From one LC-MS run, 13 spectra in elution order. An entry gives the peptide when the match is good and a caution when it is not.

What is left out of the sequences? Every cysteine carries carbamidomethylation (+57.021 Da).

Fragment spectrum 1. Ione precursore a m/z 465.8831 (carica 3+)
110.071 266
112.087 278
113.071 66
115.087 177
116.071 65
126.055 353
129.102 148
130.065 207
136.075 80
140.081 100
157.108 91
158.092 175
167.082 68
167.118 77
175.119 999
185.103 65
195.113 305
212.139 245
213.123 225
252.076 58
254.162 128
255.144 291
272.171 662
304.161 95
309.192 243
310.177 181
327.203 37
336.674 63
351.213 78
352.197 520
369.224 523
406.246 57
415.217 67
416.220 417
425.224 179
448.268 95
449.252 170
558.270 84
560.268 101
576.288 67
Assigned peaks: no ion series assigned
Peptide matches: no peptide assigned

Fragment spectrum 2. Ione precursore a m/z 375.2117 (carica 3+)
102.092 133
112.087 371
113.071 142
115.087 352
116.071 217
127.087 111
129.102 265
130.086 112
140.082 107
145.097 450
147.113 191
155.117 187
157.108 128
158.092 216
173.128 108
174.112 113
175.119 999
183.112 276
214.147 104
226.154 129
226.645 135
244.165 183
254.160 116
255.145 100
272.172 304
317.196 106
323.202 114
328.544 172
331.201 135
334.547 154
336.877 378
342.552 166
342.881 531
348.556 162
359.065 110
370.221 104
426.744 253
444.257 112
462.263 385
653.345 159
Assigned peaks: no ion series assigned
Peptide matches: unknown

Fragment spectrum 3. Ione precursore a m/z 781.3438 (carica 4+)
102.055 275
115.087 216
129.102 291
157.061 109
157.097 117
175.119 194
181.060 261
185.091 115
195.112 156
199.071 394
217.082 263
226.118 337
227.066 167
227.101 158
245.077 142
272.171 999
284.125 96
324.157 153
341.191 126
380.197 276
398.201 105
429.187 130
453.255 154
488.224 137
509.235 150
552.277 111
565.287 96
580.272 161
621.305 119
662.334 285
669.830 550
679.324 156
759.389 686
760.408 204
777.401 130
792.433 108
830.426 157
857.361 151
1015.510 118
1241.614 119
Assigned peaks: no ion series assigned
Peptide matches: not identified

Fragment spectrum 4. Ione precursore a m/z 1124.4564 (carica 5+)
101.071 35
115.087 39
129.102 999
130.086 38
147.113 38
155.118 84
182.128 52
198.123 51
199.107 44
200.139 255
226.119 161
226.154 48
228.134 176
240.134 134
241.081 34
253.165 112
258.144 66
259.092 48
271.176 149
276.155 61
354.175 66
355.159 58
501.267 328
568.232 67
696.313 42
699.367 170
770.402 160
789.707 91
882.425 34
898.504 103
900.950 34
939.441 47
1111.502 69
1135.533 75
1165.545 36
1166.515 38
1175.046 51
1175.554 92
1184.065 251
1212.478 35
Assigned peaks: no ion series assigned
Peptide matches: not identified

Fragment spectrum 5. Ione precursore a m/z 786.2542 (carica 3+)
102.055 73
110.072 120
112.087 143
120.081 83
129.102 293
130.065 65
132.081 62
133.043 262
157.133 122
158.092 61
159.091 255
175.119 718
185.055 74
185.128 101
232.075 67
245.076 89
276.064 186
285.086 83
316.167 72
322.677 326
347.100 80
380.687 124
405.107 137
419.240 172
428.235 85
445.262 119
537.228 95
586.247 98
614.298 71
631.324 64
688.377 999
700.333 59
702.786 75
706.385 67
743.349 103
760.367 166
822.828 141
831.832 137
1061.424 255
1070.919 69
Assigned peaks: no ion series assigned
Peptide matches: unidentified

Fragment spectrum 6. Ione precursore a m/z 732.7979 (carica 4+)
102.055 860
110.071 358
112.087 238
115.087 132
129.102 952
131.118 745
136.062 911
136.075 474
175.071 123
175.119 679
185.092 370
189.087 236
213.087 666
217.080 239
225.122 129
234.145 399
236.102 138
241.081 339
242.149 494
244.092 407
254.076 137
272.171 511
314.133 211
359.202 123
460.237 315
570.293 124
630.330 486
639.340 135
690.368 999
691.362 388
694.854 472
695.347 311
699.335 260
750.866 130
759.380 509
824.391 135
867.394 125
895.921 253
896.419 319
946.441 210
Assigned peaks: no ion series assigned
Peptide matches: no confident match

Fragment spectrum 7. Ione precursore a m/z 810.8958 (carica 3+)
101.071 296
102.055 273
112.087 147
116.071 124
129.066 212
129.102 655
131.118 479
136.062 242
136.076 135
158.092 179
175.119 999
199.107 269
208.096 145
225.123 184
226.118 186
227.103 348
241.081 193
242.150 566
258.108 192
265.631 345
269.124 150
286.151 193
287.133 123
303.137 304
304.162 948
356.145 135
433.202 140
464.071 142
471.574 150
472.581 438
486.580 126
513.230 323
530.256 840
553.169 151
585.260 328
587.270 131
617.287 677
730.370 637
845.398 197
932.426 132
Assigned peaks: no ion series assigned
Peptide matches: no confident match

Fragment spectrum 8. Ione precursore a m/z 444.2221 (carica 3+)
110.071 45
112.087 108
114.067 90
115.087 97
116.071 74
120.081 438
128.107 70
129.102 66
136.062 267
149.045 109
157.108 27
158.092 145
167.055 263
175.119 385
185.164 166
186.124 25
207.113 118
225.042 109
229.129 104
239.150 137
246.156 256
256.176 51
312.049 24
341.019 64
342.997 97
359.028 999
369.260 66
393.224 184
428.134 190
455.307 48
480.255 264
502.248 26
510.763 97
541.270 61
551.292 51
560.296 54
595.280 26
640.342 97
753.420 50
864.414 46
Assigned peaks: [(175.119, "y1 +R"), (246.156, "y2 +A"), (393.224, "y3 +F"), (480.255, "y4 +S"), (595.280, "y5 +D"), (369.260, "b3 +LVR"), (157.108, "y1-H2O"), (158.092, "y1-NH3"), (229.129, "y2-NH3"), (864.414, "y8-H3PO4"), (510.763, "y9-H3PO4++"), (560.296, "y10-H3PO4++"), (753.420, "b7-H3PO4"), (185.164, "a2"), (256.176, "internal-VR"), (112.087, "immonium R-NH3"), (120.081, "immonium F")]
Peptide matches:
1. LVRLSS[Phospho]DSFAR, toss-up
2. LVRLS[Phospho]SDSFAR, toss-up
Localization is not certain.
Source protein: Bcl-2-like protein 12 (BCL2L12, Q9HB09)
Taxon: Homo sapiens

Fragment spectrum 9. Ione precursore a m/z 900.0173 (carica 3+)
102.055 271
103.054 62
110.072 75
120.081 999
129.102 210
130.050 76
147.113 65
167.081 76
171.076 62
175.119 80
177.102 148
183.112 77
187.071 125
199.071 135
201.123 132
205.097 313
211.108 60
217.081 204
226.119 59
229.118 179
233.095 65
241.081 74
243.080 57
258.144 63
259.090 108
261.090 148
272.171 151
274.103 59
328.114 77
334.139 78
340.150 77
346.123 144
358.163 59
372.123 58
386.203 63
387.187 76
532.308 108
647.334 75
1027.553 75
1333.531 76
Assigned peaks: no ion series assigned
Peptide matches: not identified

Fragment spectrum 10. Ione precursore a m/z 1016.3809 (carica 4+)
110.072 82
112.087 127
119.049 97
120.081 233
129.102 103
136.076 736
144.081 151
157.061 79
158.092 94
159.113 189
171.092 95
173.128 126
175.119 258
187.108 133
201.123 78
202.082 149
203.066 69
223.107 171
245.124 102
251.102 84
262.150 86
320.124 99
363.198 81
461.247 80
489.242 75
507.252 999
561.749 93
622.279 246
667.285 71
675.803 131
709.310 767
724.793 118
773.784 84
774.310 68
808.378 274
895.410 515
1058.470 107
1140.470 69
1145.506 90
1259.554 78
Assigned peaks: no ion series assigned
Peptide matches: not identified

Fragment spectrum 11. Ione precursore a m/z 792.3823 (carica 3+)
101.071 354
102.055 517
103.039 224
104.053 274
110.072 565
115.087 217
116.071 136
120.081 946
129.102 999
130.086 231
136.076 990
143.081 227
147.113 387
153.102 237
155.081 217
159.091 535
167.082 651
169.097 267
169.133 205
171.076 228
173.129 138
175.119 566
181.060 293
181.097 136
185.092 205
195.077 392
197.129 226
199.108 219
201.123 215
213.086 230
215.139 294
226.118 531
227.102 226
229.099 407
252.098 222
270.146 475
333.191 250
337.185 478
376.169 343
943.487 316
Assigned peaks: no ion series assigned
Peptide matches: no confident match

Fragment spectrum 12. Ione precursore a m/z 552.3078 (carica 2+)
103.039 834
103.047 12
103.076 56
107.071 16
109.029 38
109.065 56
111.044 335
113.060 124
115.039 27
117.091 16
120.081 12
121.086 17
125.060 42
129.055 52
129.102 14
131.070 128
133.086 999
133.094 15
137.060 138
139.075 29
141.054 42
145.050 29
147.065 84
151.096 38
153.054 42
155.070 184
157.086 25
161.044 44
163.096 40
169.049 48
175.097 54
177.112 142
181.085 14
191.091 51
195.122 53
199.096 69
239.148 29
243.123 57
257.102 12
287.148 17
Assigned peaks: no ion series assigned
Peptide matches: no confident match

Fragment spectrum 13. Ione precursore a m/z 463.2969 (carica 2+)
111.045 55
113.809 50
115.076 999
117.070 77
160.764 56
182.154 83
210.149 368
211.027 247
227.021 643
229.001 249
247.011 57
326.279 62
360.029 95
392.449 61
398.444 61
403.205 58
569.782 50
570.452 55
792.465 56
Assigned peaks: no ion series assigned
Peptide matches: not identified

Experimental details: Organism: Homo sapiens. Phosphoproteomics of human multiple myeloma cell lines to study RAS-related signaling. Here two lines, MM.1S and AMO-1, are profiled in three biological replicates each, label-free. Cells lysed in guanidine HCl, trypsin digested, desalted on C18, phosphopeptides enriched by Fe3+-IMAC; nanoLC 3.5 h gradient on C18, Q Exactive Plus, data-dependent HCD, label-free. Sample details: health: multiple myeloma; strain: MM.1S; extract: phosphopeptide enrichment (Fe3+-IMAC). Cleaved with trypsin. The fragmentation method was HCD, and the measurements were made on Q Exactive Plus.